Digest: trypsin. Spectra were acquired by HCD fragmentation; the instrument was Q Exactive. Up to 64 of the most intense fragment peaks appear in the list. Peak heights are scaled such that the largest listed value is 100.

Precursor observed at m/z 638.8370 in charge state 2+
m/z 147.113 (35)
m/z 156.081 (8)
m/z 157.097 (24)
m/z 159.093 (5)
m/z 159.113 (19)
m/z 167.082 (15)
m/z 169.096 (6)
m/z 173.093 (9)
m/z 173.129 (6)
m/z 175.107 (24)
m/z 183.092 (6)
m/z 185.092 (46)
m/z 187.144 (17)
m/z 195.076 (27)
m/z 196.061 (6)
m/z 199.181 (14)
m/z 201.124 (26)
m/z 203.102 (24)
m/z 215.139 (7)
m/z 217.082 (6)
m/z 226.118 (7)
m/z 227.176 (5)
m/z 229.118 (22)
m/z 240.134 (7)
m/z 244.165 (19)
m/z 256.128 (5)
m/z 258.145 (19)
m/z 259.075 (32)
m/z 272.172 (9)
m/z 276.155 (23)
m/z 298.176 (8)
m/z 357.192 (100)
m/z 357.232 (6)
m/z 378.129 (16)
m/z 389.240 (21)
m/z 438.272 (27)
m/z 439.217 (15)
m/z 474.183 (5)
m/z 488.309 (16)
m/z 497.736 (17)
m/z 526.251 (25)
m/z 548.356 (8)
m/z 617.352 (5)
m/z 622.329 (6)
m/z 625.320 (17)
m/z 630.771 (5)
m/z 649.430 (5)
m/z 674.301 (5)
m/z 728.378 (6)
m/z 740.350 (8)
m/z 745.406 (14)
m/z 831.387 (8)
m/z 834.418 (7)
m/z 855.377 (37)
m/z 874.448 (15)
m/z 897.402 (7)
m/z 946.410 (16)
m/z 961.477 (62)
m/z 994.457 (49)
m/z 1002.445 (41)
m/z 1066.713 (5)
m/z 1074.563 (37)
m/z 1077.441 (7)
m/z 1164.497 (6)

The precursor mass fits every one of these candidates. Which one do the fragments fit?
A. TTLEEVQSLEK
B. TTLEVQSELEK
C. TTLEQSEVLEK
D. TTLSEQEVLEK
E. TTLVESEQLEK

The answer is D.

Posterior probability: 99%
Peak assignments: 147.113 y(1), 276.155 y(2), 389.240 y(3), 488.309 y(4), 617.352 y(5), 745.406 y(6), 874.448 y(7), 961.477 y(8), 1074.563 y(9), 203.102 b(2), 258.145 y(2)-H2O, 728.378 y(6)-NH3, 185.092 b(2)-H2O, 298.176 b(3)-H2O, 175.107 a(2), 474.183 internal SEQE